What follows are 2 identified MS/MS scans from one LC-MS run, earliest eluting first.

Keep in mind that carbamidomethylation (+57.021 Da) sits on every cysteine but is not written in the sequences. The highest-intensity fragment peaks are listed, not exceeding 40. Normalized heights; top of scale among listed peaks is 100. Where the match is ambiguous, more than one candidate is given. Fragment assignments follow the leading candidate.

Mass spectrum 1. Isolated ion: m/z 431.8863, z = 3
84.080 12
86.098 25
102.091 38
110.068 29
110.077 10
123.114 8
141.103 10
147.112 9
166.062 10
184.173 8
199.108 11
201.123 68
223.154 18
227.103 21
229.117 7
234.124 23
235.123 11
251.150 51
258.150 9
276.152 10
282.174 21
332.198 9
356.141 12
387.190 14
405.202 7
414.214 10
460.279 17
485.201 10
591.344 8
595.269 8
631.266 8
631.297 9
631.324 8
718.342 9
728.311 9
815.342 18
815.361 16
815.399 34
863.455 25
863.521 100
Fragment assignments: 147.112 y1 | 276.152 y2 | 405.202 y3 | 631.297 y5 | 718.342 y6 | 815.361 y7 | 229.117 b2 | 258.150 y2-H2O | 387.190 y3-H2O | 201.123 a2 | 356.141 PEE internal | 84.080 imm(K-NH3) | 86.098 imm(L/I)
Candidates, best first: {"DLLHPSPEEEK": "high"}
Mods: none; Error: +9.4 ppm; Matched intensity: 28%; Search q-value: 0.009; Order not shown by the fragments: D1-L2, L3-H4, P7-E8

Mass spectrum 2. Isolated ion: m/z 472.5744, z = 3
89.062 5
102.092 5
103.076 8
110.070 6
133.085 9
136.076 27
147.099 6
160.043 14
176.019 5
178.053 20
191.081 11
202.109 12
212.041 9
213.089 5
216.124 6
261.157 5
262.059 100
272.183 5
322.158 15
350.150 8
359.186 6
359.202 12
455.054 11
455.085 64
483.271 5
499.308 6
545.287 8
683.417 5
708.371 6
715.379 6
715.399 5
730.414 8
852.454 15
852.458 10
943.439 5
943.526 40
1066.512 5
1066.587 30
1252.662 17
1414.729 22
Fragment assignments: 359.186 y3 | 545.287 y4 | 715.379 y6 | 852.454 y7 | 483.271 y8++ | 1066.587 y9 | 1252.662 y10 | 350.150 b2 | 322.158 a2 | 708.371 p++ | 110.070 imm(H) | 136.076 imm(Y)
Candidates, best first: {"YWTLHGLWPDK": "high"}
Mods: none; Error: -1.4 ppm; Matched intensity: 26%; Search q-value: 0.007; Order not shown by the fragments: G6-L7, P9-K11

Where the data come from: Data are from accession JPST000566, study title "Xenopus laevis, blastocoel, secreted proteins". The sample material stems from Xenopus laevis. Proteome analysis of blastocoel fluid from Xenopus laevis embryos to identify secreted proteins, using sensitive nanoLC-MS/MS with miniaturized spray columns. Digestion enzyme: trypsin.